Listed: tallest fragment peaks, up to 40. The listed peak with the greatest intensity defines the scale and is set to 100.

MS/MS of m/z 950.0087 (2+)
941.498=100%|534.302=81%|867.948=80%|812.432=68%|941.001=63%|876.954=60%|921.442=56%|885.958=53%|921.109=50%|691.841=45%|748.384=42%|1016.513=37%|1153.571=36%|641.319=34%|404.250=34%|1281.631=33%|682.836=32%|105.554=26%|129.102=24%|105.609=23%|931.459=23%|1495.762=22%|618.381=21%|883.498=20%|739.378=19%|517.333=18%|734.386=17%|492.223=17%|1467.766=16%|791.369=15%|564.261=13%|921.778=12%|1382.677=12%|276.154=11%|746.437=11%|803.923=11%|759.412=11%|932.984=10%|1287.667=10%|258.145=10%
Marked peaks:
y2+ +EK: 276.154
y3+ +K: 404.250
y4+ +L: 517.333
y5+ +T: 618.381
y6+ +Q: 746.437
y7+ +H: 883.498
y10+ +FQE: 1287.667
b6+: 759.412
b8+ +QE: 1016.513
b9+ +H: 1153.571
b10+ +Q: 1281.631
b10++: 641.319
b11+ +T: 1382.677
b11++: 691.841
b12+ +L: 1495.762
b12++: 748.384
b13++ +K: 812.432
b14++ +E: 876.954
y1-H2O+: 129.102
y2-H2O+: 258.145
b11-H2O++: 682.836
b12-H2O++: 739.378
b13-NH3++: 803.923
b14-H2O++: 867.948
a12+: 1467.766
p-H2O++: 941.001
p-NH3++: 941.498
Best match: LRENVFQEHQTLKEK, almost certain, 99%
Modified residues: none | Formula: C83H135N25O26 | Calculated mass: 1898.0010 Da | Precursor mass error: +1.0 ppm | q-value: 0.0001 | Protein: Src substrate cortactin (CTTN, Q14247) | Residues: 58-72 | Protein's organism: Homo sapiens | Order taken from the database: L1-V5, Q7-E8

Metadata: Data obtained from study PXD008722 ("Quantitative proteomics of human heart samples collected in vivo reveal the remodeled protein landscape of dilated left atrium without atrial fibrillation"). The origin of the sample is Homo sapiens. Peptides were generated by digestion with trypsin. Mass spectrometer Q Exactive, fragmentation HCD.